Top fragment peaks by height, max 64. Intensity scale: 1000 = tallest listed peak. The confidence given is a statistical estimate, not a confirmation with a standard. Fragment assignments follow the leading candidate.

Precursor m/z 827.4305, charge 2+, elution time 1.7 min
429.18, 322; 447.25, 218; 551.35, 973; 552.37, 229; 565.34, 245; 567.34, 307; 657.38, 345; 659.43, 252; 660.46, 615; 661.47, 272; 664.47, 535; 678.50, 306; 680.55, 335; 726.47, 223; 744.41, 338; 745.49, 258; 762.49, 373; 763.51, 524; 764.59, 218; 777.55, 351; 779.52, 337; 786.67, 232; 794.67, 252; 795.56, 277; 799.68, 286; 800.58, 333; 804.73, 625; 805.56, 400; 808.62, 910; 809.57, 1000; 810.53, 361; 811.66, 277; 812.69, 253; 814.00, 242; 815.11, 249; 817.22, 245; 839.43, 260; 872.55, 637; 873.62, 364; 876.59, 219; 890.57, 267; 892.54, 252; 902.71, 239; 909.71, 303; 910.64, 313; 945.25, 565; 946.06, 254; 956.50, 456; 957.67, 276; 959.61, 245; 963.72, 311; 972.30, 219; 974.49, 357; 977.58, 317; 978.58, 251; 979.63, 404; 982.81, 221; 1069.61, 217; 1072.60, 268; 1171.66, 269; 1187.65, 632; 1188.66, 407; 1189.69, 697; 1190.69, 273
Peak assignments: nothing assigned
Proposed sequence: unknown
Neutral mass: 1652.846 Da

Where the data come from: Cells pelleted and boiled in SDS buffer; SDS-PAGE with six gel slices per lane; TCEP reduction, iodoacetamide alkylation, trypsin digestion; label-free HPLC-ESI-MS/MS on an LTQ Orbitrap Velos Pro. Digestion: trypsin. Spectrometer: LTQ Orbitrap Velos. MS2 resolution: low (0.5 m/z tolerance).